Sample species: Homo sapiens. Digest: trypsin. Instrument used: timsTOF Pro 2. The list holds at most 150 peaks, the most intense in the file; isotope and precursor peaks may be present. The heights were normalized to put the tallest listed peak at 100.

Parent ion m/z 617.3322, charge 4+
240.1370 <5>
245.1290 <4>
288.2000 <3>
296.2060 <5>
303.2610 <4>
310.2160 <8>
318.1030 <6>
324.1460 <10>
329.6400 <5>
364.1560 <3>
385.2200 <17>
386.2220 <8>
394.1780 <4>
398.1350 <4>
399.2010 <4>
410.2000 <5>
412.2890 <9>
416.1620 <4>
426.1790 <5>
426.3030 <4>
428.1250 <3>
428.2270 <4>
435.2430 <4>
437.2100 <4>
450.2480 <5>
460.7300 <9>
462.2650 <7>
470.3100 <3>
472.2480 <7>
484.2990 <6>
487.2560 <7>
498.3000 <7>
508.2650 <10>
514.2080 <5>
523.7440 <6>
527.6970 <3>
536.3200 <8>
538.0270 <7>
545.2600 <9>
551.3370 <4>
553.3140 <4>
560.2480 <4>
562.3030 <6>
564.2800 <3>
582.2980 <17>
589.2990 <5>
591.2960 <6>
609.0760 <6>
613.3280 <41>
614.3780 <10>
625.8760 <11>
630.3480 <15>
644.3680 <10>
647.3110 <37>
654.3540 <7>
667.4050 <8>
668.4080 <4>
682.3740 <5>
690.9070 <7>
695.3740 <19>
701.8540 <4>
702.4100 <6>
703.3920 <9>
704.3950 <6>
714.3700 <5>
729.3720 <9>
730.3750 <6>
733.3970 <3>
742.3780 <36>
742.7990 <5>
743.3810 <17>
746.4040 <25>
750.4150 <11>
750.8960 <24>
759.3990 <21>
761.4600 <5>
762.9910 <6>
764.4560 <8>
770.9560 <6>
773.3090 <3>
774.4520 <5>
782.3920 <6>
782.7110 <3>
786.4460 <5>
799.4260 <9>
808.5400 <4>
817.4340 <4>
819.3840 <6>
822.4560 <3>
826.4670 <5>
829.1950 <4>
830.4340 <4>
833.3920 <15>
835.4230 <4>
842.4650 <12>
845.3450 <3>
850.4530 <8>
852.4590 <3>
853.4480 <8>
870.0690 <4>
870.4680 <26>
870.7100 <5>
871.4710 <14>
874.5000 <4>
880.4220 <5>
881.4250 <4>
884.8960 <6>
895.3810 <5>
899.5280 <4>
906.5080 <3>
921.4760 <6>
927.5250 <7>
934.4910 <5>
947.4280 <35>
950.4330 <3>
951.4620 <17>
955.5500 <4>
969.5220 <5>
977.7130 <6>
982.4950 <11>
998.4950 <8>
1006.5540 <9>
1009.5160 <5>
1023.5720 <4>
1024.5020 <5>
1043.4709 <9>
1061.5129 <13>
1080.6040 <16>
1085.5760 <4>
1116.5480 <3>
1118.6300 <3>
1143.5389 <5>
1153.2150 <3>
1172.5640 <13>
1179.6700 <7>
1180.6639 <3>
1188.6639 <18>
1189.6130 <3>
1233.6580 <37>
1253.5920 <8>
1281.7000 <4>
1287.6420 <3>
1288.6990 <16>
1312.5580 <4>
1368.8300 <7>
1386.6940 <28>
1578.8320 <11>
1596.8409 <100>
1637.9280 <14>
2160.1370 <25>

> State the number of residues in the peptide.
Number of residues: 20.

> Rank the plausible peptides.
RLDIDEKPLVVQLNWNKDDR
Match probability: 99%

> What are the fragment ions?
m/z 385.2200: b3
m/z 386.2220: b3+i
m/z 470.3100: a4
m/z 498.3000: b4
m/z 613.3280: b5
m/z 647.3110: y5
m/z 742.3780: b6
m/z 743.3810: b6+i
m/z 750.4150: y12^2
m/z 833.3920: y6
m/z 852.4590: b7-H2O
m/z 853.4480: b7-NH3
m/z 870.4680: b7
m/z 871.4710: b7+i
m/z 947.4280: y7
m/z 1043.4709: y8-NH3
m/z 1080.6040: b9
m/z 1179.6700: b10
m/z 1180.6639: b10+i
m/z 1233.6580: p^2
m/z 1287.6420: y10
m/z 1386.6940: y11
m/z 1578.8320: y13-H2O
m/z 1596.8409: y13
m/z 2160.1370: b18-NH3

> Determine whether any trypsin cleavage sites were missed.
Count: 2. Location: after R1 and K17.

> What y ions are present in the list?
y5, y6, y7, y10, y11, y12 and y13.

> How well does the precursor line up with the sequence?
The deviation from the calculated m/z of 617.3329 is -1.2 ppm.